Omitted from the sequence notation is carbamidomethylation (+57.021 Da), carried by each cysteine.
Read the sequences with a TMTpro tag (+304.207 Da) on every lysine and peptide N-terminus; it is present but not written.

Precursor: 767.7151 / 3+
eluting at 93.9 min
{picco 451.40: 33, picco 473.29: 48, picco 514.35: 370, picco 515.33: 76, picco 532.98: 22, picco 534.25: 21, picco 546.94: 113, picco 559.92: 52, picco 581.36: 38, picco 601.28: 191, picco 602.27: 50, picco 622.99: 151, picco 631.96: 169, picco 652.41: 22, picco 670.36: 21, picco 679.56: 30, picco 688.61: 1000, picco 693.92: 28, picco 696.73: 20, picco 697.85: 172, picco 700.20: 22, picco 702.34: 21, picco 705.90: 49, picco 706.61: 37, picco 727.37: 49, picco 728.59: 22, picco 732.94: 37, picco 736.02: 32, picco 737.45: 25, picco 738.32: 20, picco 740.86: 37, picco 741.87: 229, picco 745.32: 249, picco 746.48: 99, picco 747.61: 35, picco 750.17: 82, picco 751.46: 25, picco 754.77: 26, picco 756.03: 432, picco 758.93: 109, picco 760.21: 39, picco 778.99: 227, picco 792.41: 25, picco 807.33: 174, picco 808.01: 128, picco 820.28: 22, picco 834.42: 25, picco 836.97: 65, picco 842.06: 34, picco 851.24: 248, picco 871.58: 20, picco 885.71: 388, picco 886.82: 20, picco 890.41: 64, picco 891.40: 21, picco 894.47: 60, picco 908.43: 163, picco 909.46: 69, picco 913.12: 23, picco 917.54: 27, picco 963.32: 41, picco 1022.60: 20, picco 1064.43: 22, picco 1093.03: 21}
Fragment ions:
- y4, 514.35
- y4 M+1, 515.33
- b2, 534.25
- b7++, 546.94
- y5, 601.28
- y5 M+1, 602.27
- b9-H2O++, 631.96
- b10-H2O++, 688.61
- b4, 702.34
- y7, 745.32
- y7 M+1, 746.48
- b11++, 778.99
- b12++, 807.33
- b13++, 851.24
- b14-H2O++, 885.71
- y8-H2O, 890.41
- y8, 908.43
- y8 M+1, 909.46
Top hit: DNPAQDFSTLYGSSPLER, probability 0.99
Formula: C94[13C]7H154N24[15N]2O35
Intensity explained: 59%
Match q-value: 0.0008
Source protein: Mediator of RNA polymerase II transcription subunit 1 (MED1, Q15648)
Protein positions: 651-668
Neutral mass: 2300.123 Da

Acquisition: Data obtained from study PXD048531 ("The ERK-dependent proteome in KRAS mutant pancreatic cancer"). The origin of the sample is Homo sapiens. The digestion used trypsin. Measured on Orbitrap Fusion Lumos (CID). Fragment m/z values are accurate only to about 0.5.